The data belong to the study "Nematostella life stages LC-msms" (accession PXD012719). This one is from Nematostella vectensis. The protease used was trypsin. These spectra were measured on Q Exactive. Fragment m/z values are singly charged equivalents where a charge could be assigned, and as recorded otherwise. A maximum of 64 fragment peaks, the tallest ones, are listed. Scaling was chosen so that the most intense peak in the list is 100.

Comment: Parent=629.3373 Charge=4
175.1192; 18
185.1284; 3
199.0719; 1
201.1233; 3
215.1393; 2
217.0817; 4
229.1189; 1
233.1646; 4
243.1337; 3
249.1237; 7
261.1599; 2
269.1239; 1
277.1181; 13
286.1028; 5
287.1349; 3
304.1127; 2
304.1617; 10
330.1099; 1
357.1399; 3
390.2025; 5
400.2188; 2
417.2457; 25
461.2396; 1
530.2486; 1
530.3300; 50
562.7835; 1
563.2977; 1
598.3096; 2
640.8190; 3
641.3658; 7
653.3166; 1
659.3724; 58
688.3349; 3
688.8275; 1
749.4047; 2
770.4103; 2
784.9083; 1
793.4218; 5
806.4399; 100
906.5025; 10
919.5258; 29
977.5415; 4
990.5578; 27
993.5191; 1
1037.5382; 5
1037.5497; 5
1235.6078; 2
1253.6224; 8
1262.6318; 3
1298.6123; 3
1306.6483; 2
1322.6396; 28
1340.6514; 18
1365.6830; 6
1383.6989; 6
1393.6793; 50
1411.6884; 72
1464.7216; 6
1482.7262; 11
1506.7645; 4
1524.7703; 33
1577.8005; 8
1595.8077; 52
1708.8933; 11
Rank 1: IGKHELDIMSESAIAIFEIIER
P(correct): 99%
PTMs: none
Molecular formula: C112H184N28O35S
Calculated monoisotopic mass: 2513.3200 Da
Error: +0.1 ppm
Explained intensity: 91%
Organism: Nematostella vectensis
Precursor neutral mass: 2513.320 Da
Annotated peaks: 175.1192 -> y1; 185.1284 -> int(AI); 199.0719 -> int(SE-18); 201.1233 -> int(LD-28); 215.1393 -> int(EL-28); 217.0817 -> int(SE); 229.1189 -> int(LD); 233.1646 -> int(IF-28); 243.1337 -> int(EL); 249.1237 -> int(FE-28); 261.1599 -> int(IF); 277.1181 -> int(FE); 286.1028 -> int(SES-18); 287.1349 -> y2-17; 304.1127 -> int(SES); 304.1617 -> y2; 390.2025 -> int(IFE); 400.2188 -> y3-17; 417.2457 -> y3; 461.2396 -> int(AIFE); 530.3300 -> y4; 641.3658 -> y5-18; 659.3724 -> y5; 793.4218 -> b7; 806.4399 -> y6; 906.5025 -> b8; 919.5258 -> y7; 990.5578 -> y8; 1037.5497 -> b9; 1235.6078 -> b11-18; 1253.6224 -> b11; 1322.6396 -> b12-18; 1340.6514 -> b12; 1383.6989 -> a13; 1393.6793 -> b13-18; 1411.6884 -> b13; 1506.7645 -> b14-18; 1524.7703 -> b14; 1577.8005 -> b15-18; 1595.8077 -> b15; 1708.8933 -> b16